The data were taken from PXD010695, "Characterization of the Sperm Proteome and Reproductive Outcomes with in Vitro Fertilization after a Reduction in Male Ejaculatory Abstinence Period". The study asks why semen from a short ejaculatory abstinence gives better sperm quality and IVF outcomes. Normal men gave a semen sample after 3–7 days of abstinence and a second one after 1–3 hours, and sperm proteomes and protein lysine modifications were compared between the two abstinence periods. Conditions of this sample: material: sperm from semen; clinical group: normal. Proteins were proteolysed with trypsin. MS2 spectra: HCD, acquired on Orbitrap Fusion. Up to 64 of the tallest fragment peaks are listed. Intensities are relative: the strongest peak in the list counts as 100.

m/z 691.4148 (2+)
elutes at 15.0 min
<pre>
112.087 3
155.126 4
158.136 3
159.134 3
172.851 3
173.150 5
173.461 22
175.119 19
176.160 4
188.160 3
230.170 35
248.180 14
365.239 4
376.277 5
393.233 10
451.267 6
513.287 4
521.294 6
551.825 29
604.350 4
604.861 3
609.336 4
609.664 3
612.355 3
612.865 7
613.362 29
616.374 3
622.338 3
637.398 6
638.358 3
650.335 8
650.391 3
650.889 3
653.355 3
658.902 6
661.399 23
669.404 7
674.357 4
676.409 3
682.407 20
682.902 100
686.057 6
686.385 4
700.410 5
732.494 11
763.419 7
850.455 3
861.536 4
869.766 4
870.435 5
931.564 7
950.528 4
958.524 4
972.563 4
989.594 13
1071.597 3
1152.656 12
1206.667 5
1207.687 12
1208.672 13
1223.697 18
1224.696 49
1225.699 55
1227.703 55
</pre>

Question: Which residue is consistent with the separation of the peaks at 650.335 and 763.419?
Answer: Observed 113.084, residue mass 113.084, matched to leucine or isoleucine (L/I).

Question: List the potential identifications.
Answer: (+229.16)-YQEISK(+229.16)R (prob. 0.99)

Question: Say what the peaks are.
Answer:
y1	175.119
y4	732.494
y5	861.536
y6	989.594
b1	393.233
b2	521.294
b3	650.335
b4	763.419
b5	850.455
y6-NH3	972.563
a1	365.239
a3	622.338
prec-H2O^2+	682.407
prec-NH3^2+	682.902
imm(R-NH3)	112.087
cleaved tag	230.170